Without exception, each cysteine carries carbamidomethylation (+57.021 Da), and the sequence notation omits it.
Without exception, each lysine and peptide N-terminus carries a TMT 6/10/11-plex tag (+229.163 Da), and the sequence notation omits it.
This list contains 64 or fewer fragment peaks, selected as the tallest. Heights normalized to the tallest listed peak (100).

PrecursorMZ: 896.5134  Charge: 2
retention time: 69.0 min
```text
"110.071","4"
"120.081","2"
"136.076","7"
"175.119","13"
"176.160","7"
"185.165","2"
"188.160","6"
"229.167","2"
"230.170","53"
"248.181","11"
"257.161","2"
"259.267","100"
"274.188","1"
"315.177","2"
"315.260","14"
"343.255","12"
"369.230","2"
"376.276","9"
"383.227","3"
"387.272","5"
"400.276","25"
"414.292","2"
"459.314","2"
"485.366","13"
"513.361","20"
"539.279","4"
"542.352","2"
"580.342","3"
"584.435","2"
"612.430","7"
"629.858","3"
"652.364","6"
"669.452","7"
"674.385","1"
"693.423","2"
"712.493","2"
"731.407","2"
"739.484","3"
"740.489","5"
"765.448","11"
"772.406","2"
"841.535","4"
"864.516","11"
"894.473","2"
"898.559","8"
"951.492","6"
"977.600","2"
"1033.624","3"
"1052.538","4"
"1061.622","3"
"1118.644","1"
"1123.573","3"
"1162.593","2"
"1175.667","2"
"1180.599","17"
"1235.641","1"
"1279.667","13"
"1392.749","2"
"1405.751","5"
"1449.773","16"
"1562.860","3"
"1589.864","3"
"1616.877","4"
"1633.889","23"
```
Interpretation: IGIVGATGYGGTELVR
How sure: very strong
Lower-ranked matches: n/a
Mods: only the fixed ones
Chemical formula: C77[13C]4H135N20[15N]O24
Calculated mass: 1791.0093 Da
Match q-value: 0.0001
Protein: N-acetyl-gamma-glutamyl-phosphate reductase (argC, P23715)
Explained peaks:
136.076 → Imm-Y
175.119 → y1
230.170 → cleaved tag
257.161 → y2-NH3
274.188 → y2
315.260 → a1
343.255 → b1
387.272 → y3
400.276 → b2
485.366 → a3
513.361 → b3
584.435 → a4
612.430 → b4
669.452 → b5
674.385 → y6
712.493 → a6
731.407 → y7
740.489 → b6
841.535 → b7
894.473 → y8
898.559 → b8
951.492 → y9
1033.624 → a9
1052.538 → y10
1061.622 → b9
1118.644 → b10
1123.573 → y11
1162.593 → y12-H2O
1175.667 → b11
1180.599 → y12
1279.667 → y13
1392.749 → y14
1405.751 → b13
1449.773 → y15

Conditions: The sample was obtained from Bacillus subtilis PY79. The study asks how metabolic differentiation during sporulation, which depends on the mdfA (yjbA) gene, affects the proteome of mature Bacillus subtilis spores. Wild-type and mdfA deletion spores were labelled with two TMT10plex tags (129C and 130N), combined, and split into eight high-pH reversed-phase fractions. Sample details: strain: PY79; material: mature spores; extract: high pH reversed-phase peptide fraction; fraction: 5. Digested with trypsin. Source instrument: Orbitrap Fusion.